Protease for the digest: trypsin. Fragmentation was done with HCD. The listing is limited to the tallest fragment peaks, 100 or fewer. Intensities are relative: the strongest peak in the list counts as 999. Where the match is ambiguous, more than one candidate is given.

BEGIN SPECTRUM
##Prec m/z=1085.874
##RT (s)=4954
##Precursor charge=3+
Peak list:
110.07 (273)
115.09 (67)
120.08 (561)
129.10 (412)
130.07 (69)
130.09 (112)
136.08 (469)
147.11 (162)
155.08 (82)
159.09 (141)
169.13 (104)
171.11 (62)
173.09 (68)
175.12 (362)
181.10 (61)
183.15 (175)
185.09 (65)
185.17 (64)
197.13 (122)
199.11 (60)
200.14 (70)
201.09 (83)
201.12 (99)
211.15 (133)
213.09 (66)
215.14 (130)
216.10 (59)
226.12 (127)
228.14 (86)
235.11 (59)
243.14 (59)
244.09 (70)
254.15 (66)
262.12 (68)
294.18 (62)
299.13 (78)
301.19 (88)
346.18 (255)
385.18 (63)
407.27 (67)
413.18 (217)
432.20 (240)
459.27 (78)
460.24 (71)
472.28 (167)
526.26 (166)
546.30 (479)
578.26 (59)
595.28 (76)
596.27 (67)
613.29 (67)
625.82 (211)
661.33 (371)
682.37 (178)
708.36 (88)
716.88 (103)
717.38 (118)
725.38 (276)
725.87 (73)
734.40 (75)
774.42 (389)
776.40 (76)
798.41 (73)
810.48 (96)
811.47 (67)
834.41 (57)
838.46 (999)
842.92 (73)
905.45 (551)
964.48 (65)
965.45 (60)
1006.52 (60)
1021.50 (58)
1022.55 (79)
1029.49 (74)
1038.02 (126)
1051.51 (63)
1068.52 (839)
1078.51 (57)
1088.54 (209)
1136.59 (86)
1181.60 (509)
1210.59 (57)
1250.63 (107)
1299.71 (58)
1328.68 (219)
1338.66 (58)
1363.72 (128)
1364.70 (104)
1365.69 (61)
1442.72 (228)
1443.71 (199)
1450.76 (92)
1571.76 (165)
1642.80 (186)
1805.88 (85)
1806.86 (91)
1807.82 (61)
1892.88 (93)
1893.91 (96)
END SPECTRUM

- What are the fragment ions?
  y1 at 175.12; y3 at 346.18; y4 at 459.27; y5 at 546.30; y6 at 661.33; y7 at 774.42; y8 at 905.45; y9 at 1068.52; y10 at 1181.60; y11 at 1328.68; y12 at 1442.72; y13 at 1571.76; y14 at 1642.80; y15 at 1805.88; y16 at 1892.88; b4 at 432.20; b7 at 725.38; b8 at 838.46; b10 at 1022.55; b11 at 1136.59; b12 at 1250.63; b12(2+) at 625.82; b13 at 1363.72; b13(2+) at 682.37; b14 at 1450.76; b14(2+) at 725.87; b16(2+) at 842.92; b18(2+) at 964.48; b19(2+) at 1038.02; y9-NH3 at 1051.51; b2-CH4SO at 155.08; b7-NH3 at 708.36; b14-H2O(2+) at 716.88; b14-NH3(2+) at 717.38; b15-H2O(2+) at 798.41; b16-NH3(2+) at 834.41; b19-NH3(2+) at 1029.49; int PV-CO at 169.13; int LG at 171.11; int AE-CO at 173.09; int LP-CO at 183.15; int PS at 185.09; int PV at 197.13; int NL-CO at 200.14; int AE at 201.09; int LS at 201.12; int LP at 211.15; int EN-CO at 216.10; int NL at 228.14; int YA at 235.11; int EN at 244.09; int NF at 262.12; int PPV at 294.18; int PSN at 299.13; int PPVL at 407.27; int PSNN at 413.18; int PSNNL at 526.26; int PSNNLS at 613.29; F immonium at 120.08; Y immonium at 136.08

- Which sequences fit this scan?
  M[Oxidation]AGRPPVLPSNNLSYAENFLYMLDSLGNR
Est. probability: 0.99

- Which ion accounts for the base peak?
  The peak at m/z 838.46 belongs to b8, i.e. the first 8 residues (MAGRPPVL), charge 1+.

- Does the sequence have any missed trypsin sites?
  Missed sites: 0.